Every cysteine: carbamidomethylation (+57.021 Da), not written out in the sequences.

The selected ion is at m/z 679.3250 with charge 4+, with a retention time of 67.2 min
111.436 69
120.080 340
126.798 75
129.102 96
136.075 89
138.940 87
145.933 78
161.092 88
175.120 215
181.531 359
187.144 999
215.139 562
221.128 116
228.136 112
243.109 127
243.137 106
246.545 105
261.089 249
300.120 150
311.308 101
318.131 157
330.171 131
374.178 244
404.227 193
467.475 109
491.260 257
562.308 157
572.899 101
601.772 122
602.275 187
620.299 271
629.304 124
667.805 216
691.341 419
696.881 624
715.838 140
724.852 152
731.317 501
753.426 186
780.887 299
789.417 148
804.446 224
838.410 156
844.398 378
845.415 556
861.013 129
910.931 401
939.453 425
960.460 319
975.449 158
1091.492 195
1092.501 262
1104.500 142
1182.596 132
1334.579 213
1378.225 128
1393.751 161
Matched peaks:
731.32 b(6)
939.45 y(9)
691.34 y(7)
844.40 b(7)
120.08 imm. F
620.30 y(6)
491.26 y(5)
374.18 internal ELM
175.12 y(1)
404.23 y(4)
602.28 b(5)
975.45 b(8)
318.13 internal TSE
838.41 y(8)
300.12 internal TSE-H2O
Match: RAEMNELMEQTSEIITFAESGTAR (prob. 99%)
Modified residues: none | Molecular formula: C112H184N32O42S2 | Calculated mass: 2713.2687 Da | Error: +0.8 ppm | Explained intensity: 32% | Bonds covered: 11 of 23 | Species: Homo sapiens | Order not fixed by the main ion series: R1-N5, E9-I15, G21-A23

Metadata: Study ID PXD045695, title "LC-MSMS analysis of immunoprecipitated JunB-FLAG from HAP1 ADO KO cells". The sample material stems from Homo sapiens. Conditions of this sample: strain: HAP1; material: cells; genotype: ADO knockout, transfected with JUNB-FLAG plasmid; health: chronic myelogenous leukemia derived cell line; treatment: non-targeting control siRNA; dose: 25 nM siRNA; medium: IMDM; extract: JUNB-FLAG immunoprecipitation (Flag-Trap), Arg-C digest. Instrument and fragmentation method: Orbitrap Eclipse, HCD.